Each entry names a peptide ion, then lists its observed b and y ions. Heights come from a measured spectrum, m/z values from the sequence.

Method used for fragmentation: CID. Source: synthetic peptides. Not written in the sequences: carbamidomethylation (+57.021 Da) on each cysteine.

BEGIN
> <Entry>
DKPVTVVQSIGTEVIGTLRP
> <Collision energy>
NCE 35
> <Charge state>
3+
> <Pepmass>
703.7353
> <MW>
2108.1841
| peak_mz | INTENSITY | Annotation |
| ---: | ---: | ---: |
| 997.57 | 100 | b19 2+ |
| 997.59 | 100 | y19 2+ |
| 783.94 | 14 | b15 2+ |
| 919.52 | 7 | b18 2+ |
| 727.40 | 6 | b14 2+ |
| 812.45 | 6 | b16 2+ |
| 543.32 | 5 | y5 |
| 656.41 | 4 | y6 |
| 677.86 | 3 | b13 2+ |
| 862.98 | 2 | b17 2+ |
| 640.37 | 2 | b6 |
| 534.31 | 2 | b10 2+ |
| 486.30 | 2 | y4 |
| 541.30 | 2 | b5 |
| 784.95 | 2 | y15 2+ |
| 613.34 | 2 | b12 2+ |
| 272.17 | 2 | y5 2+ |
| 272.17 | 2 | y2 |
| 562.82 | 1 | b11 2+ |
| 739.43 | 1 | b7 |
| 385.26 | 1 | y3 |
| 244.13 | 1 | b2 |
| 440.25 | 1 | b4 |
| 755.48 | 1 | y7 |
| 621.86 | 1 | y12 2+ |
| 885.01 | 1 | y17 2+ |
| 735.42 | 1 | y14 2+ |
| 867.49 | 1 | b8 |
| 1042.59 | 1 | y10 |
| 954.53 | 1 | b9 |
| 378.24 | 1 | y7 2+ |
| 1124.63 | 1 | b11 |
| 1067.61 | 1 | b10 |
| 985.57 | 1 | y9 |
| 578.34 | 1 | y11 2+ |
| 477.77 | 1 | b9 2+ |
| 835.48 | 1 | y16 2+ |
| 341.18 | 1 | b3 |
| 1225.68 | 1 | b12 |
| 320.69 | 1 | b6 2+ |
| 434.25 | 1 | b8 2+ |
| 493.29 | 1 | y9 2+ |
| 370.22 | 1 | b7 2+ |
| 1242.71 | 1 | y12 |
| 1453.79 | 1 | b14 |
| 271.15 | 1 | b5 2+ |
| 220.63 | 1 | b4 2+ |
| 1354.72 | 1 | b13 |
| 1566.87 | 1 | b15 |
| 1469.83 | 1 | y14 |
END

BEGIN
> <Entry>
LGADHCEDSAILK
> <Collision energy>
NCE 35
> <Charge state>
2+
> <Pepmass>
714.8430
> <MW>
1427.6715
| peak_mz | INTENSITY | Annotation |
| ---: | ---: | ---: |
| 536.76 | 100 | y9 2+ |
| 1169.49 | 91 | b11 |
| 898.34 | 82 | b8 |
| 531.35 | 78 | y5 |
| 935.45 | 72 | y8 |
| 1056.41 | 50 | b10 |
| 658.30 | 49 | y12 2+ |
| 1282.57 | 47 | b12 |
| 1072.51 | 36 | y9 |
| 629.79 | 34 | y11 2+ |
| 594.27 | 32 | y10 2+ |
| 494.24 | 30 | b5 |
| 528.71 | 25 | b10 2+ |
| 775.42 | 24 | y7 |
| 260.20 | 23 | y2 |
| 585.25 | 22 | b11 2+ |
| 646.38 | 15 | y6 |
| 654.27 | 14 | b6 |
| 783.31 | 12 | b7 |
| 357.18 | 10 | b4 |
| 373.28 | 9 | y3 |
| 985.37 | 8 | b9 |
| 1187.54 | 7 | y10 |
| 449.67 | 5 | b8 2+ |
| 242.15 | 4 | b3 |
| 444.32 | 3 | y4 |
| 493.19 | 3 | b9 2+ |
| 641.79 | 1 | b12 2+ |
| 1258.57 | 1 | y11 |
| 468.23 | 1 | y8 2+ |
| 1315.59 | 1 | y12 |
| 388.21 | 1 | y7 2+ |
END

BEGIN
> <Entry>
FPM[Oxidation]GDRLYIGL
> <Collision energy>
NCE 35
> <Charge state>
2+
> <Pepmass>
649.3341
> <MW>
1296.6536
| peak_mz | INTENSITY | Annotation |
| ---: | ---: | ---: |
| 575.80 | 100 | y10 2+ |
| 555.28 | 84 | b9 2+ |
| 996.46 | 42 | b8 |
| 498.73 | 39 | b8 2+ |
| 583.79 | 27 | b10 2+ |
| 906.50 | 23 | y8 |
| 1053.54 | 19 | y9 |
| 1109.54 | 15 | b9 |
| 425.25 | 13 | y7 2+ |
| 833.40 | 13 | b7 |
| 302.21 | 10 | y3 |
| 527.27 | 9 | y9 2+ |
| 849.48 | 8 | y7 |
| 734.46 | 6 | y6 |
| 245.13 | 6 | b2 |
| 564.21 | 5 | b5 |
| 720.31 | 4 | b6 |
| 417.20 | 4 | b7 2+ |
| 465.27 | 3 | y4 |
| 189.12 | 3 | y2 |
| 1166.57 | 3 | b10 |
| 392.16 | 3 | b3 |
| 578.35 | 1 | y5 |
| 1150.59 | 1 | y10 |
| 449.19 | 1 | b4 |
| 453.76 | 1 | y8 2+ |
| 360.66 | 1 | b6 2+ |
END